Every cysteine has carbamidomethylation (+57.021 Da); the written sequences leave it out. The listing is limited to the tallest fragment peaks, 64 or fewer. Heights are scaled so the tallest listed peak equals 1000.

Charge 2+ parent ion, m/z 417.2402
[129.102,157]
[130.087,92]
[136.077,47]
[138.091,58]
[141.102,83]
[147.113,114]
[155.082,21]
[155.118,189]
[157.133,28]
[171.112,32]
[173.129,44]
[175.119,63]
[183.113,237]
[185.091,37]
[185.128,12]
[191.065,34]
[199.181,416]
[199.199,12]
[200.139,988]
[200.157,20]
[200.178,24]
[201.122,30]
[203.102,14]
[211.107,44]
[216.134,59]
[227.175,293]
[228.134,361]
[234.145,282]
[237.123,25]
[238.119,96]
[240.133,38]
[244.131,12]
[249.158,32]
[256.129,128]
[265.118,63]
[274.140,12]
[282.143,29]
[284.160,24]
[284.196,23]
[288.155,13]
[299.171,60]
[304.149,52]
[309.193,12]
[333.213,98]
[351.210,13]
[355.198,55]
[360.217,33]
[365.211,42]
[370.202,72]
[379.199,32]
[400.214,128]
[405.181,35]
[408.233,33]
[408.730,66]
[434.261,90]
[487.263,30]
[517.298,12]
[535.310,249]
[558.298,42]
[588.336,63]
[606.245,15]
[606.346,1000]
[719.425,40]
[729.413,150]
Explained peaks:
mz,ion
147.113,y1
234.145,y2
333.213,y3
434.261,y4
535.310,y5
606.346,y6
719.425,y7
360.217,y7^2
228.134,b2
299.171,b3
129.102,y1-H2O
130.087,y1-NH3
216.134,y2-H2O
517.298,y5-H2O
588.336,y6-H2O
351.210,y7-H2O^2
211.107,b2-NH3
282.143,b3-NH3
200.139,a2
408.233,precursor-H2O^2
408.730,precursor-NH3^2
157.133,LA-CO internal
173.129,TV-CO internal
183.113,TV-H2O internal
185.091,TT-H2O internal
185.128,LA internal
201.122,TV internal
203.102,TT internal
256.129,ATT-H2O internal
274.140,ATT internal
288.155,TVS internal
Interpretation: NLATTVSK, probability 99%
Matched intensity: 66%
Backbone bonds with an ion: 7 of 7
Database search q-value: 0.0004
Observed mass: 832.466 Da
Order taken from the database: none

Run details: Sample: Dictyostelium discoideum. Conditions of this sample: strain: AX3; genotype: wild type; treatment: immunoprecipitation with anti-O-Ser-fucose antibody; extract: anti-FOS immunoprecipitate. The protease here was trypsin. MS/MS on Q Exactive Plus, fragmentation by HCD.